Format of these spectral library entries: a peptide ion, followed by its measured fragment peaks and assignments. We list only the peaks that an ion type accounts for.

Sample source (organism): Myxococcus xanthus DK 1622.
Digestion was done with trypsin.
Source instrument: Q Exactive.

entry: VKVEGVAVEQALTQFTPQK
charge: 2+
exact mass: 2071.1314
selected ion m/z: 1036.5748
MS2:
(372.2243) 100 = y3
(1460.7750) 54 = y13
(385.2072) 42 = int. VEGV
(226.1186) 34 = int. PQ
(1389.7574) 33 = y12
(1290.6766) 33 = y11
(473.2736) 32 = y4
(228.1699) 27 = b2
(513.3026) 25 = b5
(1161.6206) 22 = y10
(327.2394) 21 = b3
(683.4065) 21 = b7
(612.3660) 20 = b6
(1616.8644) 20 = y15
(1745.9004) 18 = y16
(849.4432) 17 = y7
(782.4752) 16 = b8
(1700.9250) 15 = b16
(1559.8627) 10 = y14
(911.5164) 9 = b9
(1033.5657) 8 = y9
(1844.9478) 8 = y17
(357.1754) 8 = int. VEQ
(620.3429) 8 = y5
(1599.8486) 7 = b15
(286.1396) 7 = int. VEG
(731.3714) 7 = y6-NH3
(1039.5675) 7 = b10
(748.4034) 7 = y6
(1324.7281) 6 = b13
(962.5430) 6 = y8
(442.2320) 6 = int. EQAL
(1110.6150) 5 = b11
(357.2145) 5 = int. KVE
(309.2271) 5 = b3-H2O
Reliability: 99%

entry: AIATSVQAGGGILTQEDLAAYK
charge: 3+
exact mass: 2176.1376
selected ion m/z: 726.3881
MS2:
(185.1288) 100 = b2
(157.1336) 96 = a2
(1038.5120) 63 = y9
(809.4038) 39 = y7
(1151.5933) 36 = y10
(680.3615) 34 = y6
(937.4657) 34 = y8
(381.2118) 30 = y3
(310.1770) 28 = y2
(913.4764) 22 = b11
(565.3343) 22 = y5
(256.1655) 18 = b3
(895.4645) 15 = b11-H2O
(452.2508) 15 = y4
Reliability: 99%

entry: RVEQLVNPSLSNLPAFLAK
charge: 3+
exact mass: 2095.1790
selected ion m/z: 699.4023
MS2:
(839.4731) 100 = b7
(646.3928) 73 = y6
(725.4308) 67 = b6
(626.3621) 58 = b5
(960.5512) 45 = y9
(513.2789) 31 = b4
(1005.5483) 21 = b9-H2O
(873.5209) 19 = y8
(167.0816) 19 = int. PS-H2O
(316.1658) 17 = int. PAF
(1073.6393) 17 = y10
(1023.5583) 16 = b9
(218.1501) 16 = y2
(157.0974) 15 = int. PS-CO
(185.0926) 15 = int. PS
(697.4399) 15 = a6
(759.4761) 15 = y7
(598.3712) 12 = a5
(429.2498) 11 = int. LPAF
(331.2340) 11 = y3
(811.4775) 10 = a7
(169.0973) 10 = int. PA
(1257.7231) 10 = y12
(212.1033) 10 = int. NP
(214.1188) 10 = int. VN
(201.1238) 9 = y2-NH3
(147.1126) 9 = y1
(363.2195) 9 = b6++
(629.3661) 8 = y12++
(242.1495) 8 = int. QL
(202.0824) 8 = int. SN
(478.3007) 8 = y4
(1160.6667) 7 = y11
(503.7736) 7 = b9-NH3++
(315.1662) 7 = int. LSN
(185.1279) 6 = int. LA
(233.1648) 6 = int. FL-CO
(420.2405) 6 = b7++
(612.3367) 6 = b11++
(801.4318) 6 = b15-NH3++
(200.1392) 6 = y2-H2O
(157.1336) 6 = int. LA-CO
(261.1605) 5 = int. FL
Reliability: 99%